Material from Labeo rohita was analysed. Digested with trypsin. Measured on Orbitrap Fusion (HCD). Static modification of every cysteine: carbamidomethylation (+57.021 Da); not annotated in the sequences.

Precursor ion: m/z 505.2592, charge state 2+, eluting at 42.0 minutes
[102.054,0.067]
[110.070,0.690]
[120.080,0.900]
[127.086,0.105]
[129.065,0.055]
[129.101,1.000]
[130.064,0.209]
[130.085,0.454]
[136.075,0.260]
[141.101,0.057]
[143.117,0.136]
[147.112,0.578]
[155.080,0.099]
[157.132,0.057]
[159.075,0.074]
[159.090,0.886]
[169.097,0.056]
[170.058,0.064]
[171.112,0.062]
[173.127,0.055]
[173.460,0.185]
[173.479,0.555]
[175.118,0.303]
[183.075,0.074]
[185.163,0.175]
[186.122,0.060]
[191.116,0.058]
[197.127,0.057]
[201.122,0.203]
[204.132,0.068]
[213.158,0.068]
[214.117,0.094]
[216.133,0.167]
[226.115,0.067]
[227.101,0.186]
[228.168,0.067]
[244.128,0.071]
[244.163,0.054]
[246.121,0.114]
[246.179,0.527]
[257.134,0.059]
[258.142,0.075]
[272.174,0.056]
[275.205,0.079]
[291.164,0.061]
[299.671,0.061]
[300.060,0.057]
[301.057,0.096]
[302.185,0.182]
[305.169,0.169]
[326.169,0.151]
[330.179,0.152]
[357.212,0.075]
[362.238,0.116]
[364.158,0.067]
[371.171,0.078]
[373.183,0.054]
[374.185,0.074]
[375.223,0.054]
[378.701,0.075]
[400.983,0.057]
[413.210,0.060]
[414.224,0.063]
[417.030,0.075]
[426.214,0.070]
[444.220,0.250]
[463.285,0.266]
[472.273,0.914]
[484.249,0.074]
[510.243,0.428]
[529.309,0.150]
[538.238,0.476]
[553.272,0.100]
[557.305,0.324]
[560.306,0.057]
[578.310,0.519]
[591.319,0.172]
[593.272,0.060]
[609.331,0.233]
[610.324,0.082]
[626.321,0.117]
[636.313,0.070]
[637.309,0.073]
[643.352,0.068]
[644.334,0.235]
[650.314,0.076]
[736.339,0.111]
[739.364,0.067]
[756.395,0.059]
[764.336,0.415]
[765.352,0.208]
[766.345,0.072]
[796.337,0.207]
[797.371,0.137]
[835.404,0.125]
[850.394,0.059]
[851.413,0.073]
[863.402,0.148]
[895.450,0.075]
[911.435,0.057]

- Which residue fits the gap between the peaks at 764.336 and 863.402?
  The residue mass of valine (V) is 99.068, which matches the gap of 99.066.

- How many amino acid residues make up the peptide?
  9 residues long.

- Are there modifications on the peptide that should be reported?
  Yes, the peptide is modified: cyclisation to pyroglutamate on the N-terminus.

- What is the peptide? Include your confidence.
  1. (pyro)-QAAFHPEVK | almost certain, 99%

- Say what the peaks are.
  y1 147.112; y2 246.179; y3 375.223; y4 472.273; y5 609.331; y5(2+) 305.169; y6 756.395; y6(2+) 378.701; y7(2+) 414.224; b2 183.075; b5 538.238; b7 764.336; b8 863.402; y1-H2O 129.101; y1-NH3 130.085; y2-H2O 228.168; y3-H2O 357.212; y5-H2O 591.319; y6-NH3 739.364; a2 155.080; a3 226.115; a5 510.243; a7 736.339; a8 835.404; int PEV 326.169; int HPE 364.158; immonium E 102.054; immonium H 110.070; immonium F 120.080

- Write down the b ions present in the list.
  b2, b5, b7 and b8.